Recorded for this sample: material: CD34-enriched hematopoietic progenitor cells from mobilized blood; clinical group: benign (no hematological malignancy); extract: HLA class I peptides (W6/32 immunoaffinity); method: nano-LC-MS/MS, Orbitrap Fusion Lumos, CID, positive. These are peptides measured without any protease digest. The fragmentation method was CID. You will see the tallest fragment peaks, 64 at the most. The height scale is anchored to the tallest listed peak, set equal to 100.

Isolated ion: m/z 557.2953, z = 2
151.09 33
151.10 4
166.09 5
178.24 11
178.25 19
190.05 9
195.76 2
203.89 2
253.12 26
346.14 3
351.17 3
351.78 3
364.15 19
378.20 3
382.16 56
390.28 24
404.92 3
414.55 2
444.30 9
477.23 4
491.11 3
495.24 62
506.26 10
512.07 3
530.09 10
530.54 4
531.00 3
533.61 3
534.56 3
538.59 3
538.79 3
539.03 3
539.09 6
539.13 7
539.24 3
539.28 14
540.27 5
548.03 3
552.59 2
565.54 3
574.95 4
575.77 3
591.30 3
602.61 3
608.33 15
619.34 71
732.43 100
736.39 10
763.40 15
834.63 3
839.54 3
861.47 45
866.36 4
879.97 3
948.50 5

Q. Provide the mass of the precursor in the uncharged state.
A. The m/z less the proton mass (1.00728), all multiplied by 2, is 1112.576 Da.

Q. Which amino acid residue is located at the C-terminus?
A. F (phenylalanine).

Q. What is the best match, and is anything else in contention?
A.
  TYIQILESF | very high, 99%

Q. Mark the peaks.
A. 166.09 = y1, 253.12 = y2, 364.15 = y3-H2O, 378.20 = b3, 382.16 = y3, 477.23 = y4-H2O, 495.24 = y4, 506.26 = b4, 608.33 = y5, 619.34 = b5, 732.43 = b6, 736.39 = y6, 861.47 = b7, 948.50 = b8

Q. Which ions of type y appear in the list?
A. y1, y2, y3, y4, y5 and y6.

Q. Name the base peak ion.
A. That's b6 at m/z 732.43, in other words the first 6 residues (TYIQIL), charge 1+.

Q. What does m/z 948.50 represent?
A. At m/z 948.50 the ion is b8, which denotes the first 8 residues (TYIQILES), charge 1+.